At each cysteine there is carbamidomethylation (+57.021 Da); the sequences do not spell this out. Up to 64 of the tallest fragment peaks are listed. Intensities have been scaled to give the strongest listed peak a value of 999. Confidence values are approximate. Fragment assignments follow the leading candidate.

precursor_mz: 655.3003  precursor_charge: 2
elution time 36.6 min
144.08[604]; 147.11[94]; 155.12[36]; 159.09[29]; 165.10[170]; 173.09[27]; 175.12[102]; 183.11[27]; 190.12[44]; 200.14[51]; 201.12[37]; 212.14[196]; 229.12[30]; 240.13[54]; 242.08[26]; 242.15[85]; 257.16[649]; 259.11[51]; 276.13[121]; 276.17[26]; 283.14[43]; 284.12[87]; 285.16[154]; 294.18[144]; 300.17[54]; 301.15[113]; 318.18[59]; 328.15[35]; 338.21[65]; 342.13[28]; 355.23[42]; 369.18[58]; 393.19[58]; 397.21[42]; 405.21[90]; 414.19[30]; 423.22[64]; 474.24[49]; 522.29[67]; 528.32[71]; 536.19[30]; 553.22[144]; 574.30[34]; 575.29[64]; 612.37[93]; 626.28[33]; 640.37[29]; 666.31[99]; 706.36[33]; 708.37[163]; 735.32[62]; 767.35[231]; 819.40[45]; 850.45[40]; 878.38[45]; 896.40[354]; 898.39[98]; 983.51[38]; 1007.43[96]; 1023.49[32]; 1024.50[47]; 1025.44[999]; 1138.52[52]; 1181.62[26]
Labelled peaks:
mz,ion
175.12,y1 +R
393.19,y3 +SM
553.22,y4 +C
666.31,y5 +I
767.35,y6 +T
896.40,y7 +E
1025.44,y8 +E
1138.52,y9 +L
285.16,b3 +NGL
536.19,y4-17
878.38,y7-18
1007.43,y8-18
626.28,b6-18
144.08,a2
257.16,a3
Match: NGLEETICSMR
Match confidence: 99%
Modifications: only the fixed ones
Precursor mass error: +4.4 ppm
Intensity explained: 54%
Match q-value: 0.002
Precursor neutral mass: 1308.586 Da
Cleavage: one end was not made by the enzyme
Stretches of unproven order: N1-G2, S9-M10

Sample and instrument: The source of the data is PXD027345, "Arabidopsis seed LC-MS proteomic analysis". The sample comes from Arabidopsis thaliana. Recorded for this sample: strain: Columbia-0; material: germinating seeds; genotype: wild type; extract: total protein, chloroform/methanol precipitation, tryptic digest. Digest: trypsin. Mass spectrometer: Q Exactive HF. Fragmentation method: HCD.